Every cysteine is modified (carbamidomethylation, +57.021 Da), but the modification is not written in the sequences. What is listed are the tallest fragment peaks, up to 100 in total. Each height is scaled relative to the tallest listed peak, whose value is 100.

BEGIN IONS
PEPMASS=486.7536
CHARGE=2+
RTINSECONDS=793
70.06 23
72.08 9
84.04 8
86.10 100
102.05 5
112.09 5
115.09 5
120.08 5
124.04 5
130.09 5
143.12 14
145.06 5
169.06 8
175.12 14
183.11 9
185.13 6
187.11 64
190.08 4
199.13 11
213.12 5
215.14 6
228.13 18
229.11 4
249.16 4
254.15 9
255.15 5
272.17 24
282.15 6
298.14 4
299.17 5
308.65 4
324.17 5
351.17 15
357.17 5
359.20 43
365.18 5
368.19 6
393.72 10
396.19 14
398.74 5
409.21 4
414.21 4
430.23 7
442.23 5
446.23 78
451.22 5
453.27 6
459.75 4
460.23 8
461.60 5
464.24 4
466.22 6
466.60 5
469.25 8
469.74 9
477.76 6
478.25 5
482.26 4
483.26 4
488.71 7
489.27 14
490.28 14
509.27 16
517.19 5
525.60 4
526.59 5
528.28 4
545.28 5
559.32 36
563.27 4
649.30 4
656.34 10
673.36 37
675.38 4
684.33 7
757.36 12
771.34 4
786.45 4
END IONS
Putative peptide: EGLNLSSPR 99%
PTMs: none
Theoretical neutral mass: 971.5036 Da
Backbone bonds with an ion: 7 of 8
Protein: 6-phosphogluconolactonase (pgl, A0ABR6V4X8)
Measured neutral mass: 971.493 Da
Residues whose order the peaks leave open: E1-G2
Annotated peaks: 175.12 is y1 | 272.17 is y2 | 359.20 is y3 | 446.23 is y4 | 559.32 is y5 | 673.36 is y6 | 786.45 is y7 | 393.72 is y7²⁺ | 255.15 is y2-NH3 | 656.34 is y6-NH3 | 169.06 is b2-H2O | 282.15 is b3-H2O | 396.19 is b4-H2O | 509.27 is b5-H2O | 102.05 is a1 | 477.76 is precursor-H2O²⁺ | 478.25 is precursor-NH3²⁺ | 228.13 is internal LN | 70.06 is imm P | 84.04 is imm E-H2O | 86.10 is imm L/I | 112.09 is imm R-NH3

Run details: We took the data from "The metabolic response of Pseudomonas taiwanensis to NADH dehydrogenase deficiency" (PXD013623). Source species: Pseudomonas taiwanensis. Experimental condition: strain: VLB120; material: cells. Proteins were proteolysed with trypsin. Which instrument? 6550 iFunnel Q-TOF LC/MS.